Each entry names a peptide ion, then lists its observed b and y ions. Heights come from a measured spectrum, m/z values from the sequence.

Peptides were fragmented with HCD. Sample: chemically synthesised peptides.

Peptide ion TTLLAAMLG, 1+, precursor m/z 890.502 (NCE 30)
189.123|0.167 (y2);
203.103|0.200 (b2);
316.187|0.367 (b3);
429.271|0.489 (b4);
500.308|0.611 (b5);
571.345|1.000 (b6);
702.385|0.378 (b7)

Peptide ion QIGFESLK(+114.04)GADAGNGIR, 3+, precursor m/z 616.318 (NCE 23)
175.119|0.080 (y1);
242.150|0.190 (b2);
294.167|0.020 (y6 2+);
299.171|0.030 (b3);
345.224|0.070 (y3);
351.680|0.040 (y7 2+);
387.199|0.040 (y8 2+);
415.709|0.070 (y9 2+);
446.240|0.030 (b4);
459.267|0.070 (y4);
509.272|0.030 (b8 2+);
516.289|0.520 (y5);
536.778|0.560 (y10 2+);
537.783|0.060 (b9 2+);
575.282|0.040 (b5);
587.326|0.340 (y6);
593.320|0.170 (y11 2+);
630.815|0.030 (b11 2+);
636.836|0.380 (y12 2+);
662.314|0.040 (b6);
701.358|0.350 (y13 2+);
702.353|0.680 (y7);
773.390|0.190 (y8);
774.892|0.090 (y14 2+);
775.398|0.210 (b7);
803.403|0.950 (y15 2+);
830.411|1.000 (y9);
859.945|0.080 (y16 2+);
1072.549|0.090 (y10)

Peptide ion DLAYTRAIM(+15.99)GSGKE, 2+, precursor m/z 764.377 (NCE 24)
148.060|0.039 (y1);
229.118|0.416 (b2);
276.155|0.234 (y2);
300.155|0.390 (b3);
333.177|0.286 (y3);
420.209|0.078 (y4);
463.219|0.065 (b4);
477.230|0.428 (y5);
533.271|0.026 (y10 2+);
564.266|0.026 (b5);
614.803|0.260 (y11 2+);
624.266|0.273 (y6);
650.322|0.428 (y12 2+);
690.851|0.428 (b13 2+);
706.864|1.000 (y13 2+);
720.367|0.143 (b6);
737.350|0.065 (y7);
791.405|0.104 (b7);
808.387|0.091 (y8);
904.489|0.455 (b8);
964.488|0.065 (y9);
1051.524|0.364 (b9);
1065.536|0.130 (y10);
1108.546|0.104 (b10);
1195.578|0.273 (b11);
1228.599|0.065 (y11);
1252.599|0.312 (b12);
1299.636|0.052 (y12)

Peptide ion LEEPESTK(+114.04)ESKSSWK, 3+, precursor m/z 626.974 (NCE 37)
147.113|0.280 (y1);
243.134|1.000 (b2);
333.192|0.230 (y2);
372.177|0.140 (b3);
420.224|0.170 (y3);
507.256|0.300 (y4);
547.285|0.100 (y8 2+);
597.809|0.080 (y9 2+);
635.351|0.140 (y5);
641.325|0.270 (y10 2+);
705.847|0.100 (y11 2+);
722.383|0.350 (y6);
754.373|0.510 (y12 2+);
786.352|0.070 (b7);
851.426|0.340 (y7);
1093.564|0.180 (y8);
1194.611|0.150 (y9);
1281.643|0.200 (y10);
1410.686|0.070 (y11)

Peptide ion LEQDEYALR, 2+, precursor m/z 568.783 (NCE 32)
175.119|0.350 (y1);
243.134|0.650 (b2);
261.655|0.010 (y4 2+);
288.203|0.280 (y2);
359.240|0.560 (y3);
371.193|0.060 (b3);
447.719|0.060 (y7 2+);
486.219|0.030 (b4);
522.303|0.570 (y4);
651.346|0.460 (y5);
766.373|0.700 (y6);
894.432|1.000 (y7);
1023.474|0.270 (y8)

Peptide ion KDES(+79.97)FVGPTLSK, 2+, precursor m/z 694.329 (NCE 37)
147.113|0.820 (y1);
234.145|1.000 (y2);
244.129|0.180 (b2);
347.229|0.311 (y3);
373.172|0.115 (b3);
602.351|0.705 (y6);
701.419|0.230 (y7);
843.328|0.131 (b7)

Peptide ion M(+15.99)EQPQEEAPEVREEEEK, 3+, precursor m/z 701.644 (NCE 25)
276.155|0.030 (y2);
277.085|0.140 (b2);
405.144|0.280 (b3);
459.730|0.010 (y7 2+);
572.778|0.050 (y9 2+);
608.296|0.070 (y10 2+);
672.818|0.060 (y11 2+);
737.339|0.050 (y12 2+);
801.368|0.030 (y13 2+);
849.894|1.000 (y14 2+);
913.924|0.100 (y15 2+);
978.445|0.030 (y16 2+);
1144.548|0.020 (y9)